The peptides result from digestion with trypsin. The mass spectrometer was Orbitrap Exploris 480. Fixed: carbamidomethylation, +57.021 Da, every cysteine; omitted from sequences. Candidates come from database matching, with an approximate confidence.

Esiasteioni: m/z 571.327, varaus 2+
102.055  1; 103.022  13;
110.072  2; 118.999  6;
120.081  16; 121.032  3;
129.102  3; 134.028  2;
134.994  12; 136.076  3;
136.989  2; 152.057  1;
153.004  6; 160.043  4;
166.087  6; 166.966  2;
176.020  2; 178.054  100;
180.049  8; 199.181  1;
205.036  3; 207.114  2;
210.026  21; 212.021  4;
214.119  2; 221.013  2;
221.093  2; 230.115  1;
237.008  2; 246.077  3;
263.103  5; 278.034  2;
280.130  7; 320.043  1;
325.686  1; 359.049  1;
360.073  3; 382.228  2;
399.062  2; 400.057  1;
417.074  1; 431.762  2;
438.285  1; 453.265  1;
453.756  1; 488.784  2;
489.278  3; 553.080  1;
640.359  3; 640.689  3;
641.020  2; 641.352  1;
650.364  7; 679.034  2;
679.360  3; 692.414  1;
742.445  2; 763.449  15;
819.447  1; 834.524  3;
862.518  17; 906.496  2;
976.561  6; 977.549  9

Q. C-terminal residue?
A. Phenylalanine, written F.

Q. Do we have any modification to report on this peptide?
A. Negative.

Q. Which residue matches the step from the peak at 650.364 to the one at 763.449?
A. The step is 113.085; leucine or isoleucine (L/I) has residue mass 113.084 and matches it.

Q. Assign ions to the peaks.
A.
| m/z | ion |
|---|---|
| 166.09 | y1 +F |
| 280.13 | y2 +N |
| 438.29 | b4 |
| 650.36 | b6 +PD |
| 325.69 | b6^2 |
| 763.45 | b7 +I |
| 382.23 | b7^2 |
| 862.52 | b8 +V |
| 431.76 | b8^2 |
| 976.56 | b9 +N |
| 488.78 | b9^2 |
| 263.10 | y2-NH3 |
| 834.52 | a8 |
| 692.41 | internal PIRPDI |
| 120.08 | imm. F |

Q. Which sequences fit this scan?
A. APIRPDIVNF
Confidence: very strong

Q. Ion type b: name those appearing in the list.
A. b4, b6, b7, b8 and b9.

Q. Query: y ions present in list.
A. y1 and y2.

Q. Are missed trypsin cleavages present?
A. No site was missed.